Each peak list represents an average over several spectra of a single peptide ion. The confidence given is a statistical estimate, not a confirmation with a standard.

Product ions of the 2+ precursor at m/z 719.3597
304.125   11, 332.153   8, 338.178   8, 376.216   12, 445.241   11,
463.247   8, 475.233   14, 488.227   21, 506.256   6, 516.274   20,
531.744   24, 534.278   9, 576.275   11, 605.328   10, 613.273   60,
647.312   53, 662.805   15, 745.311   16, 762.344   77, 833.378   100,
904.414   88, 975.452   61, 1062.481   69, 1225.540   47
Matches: {"LVYSAAAN(+0.98)ATHYR": "confident, 99%"}
Mods: deamidation on N8
Elemental formula: C64H96N18O20
Calculated mass: 1436.7048 Da
Explained intensity: 97%
Bond coverage: 11 of 12
Order not shown by the fragments: Y12-R13
Peak labels: y2 338.178; b3 376.216; b4-H2O 445.241; b4 463.247; y3 475.233; y9 2+ 488.227; b5-H2O 516.274; y10 2+ 531.744; b5 534.278; y4 576.275; b6 605.328; y11 2+ 613.273; y5 647.312; y12 2+ 662.805; y6-NH3 745.311; y6 762.344; y7 833.378; y8 904.414; y9 975.452; y10 1062.481; y11 1225.540

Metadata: Organism of origin: Zea mays. The experiment used CID for fragmentation.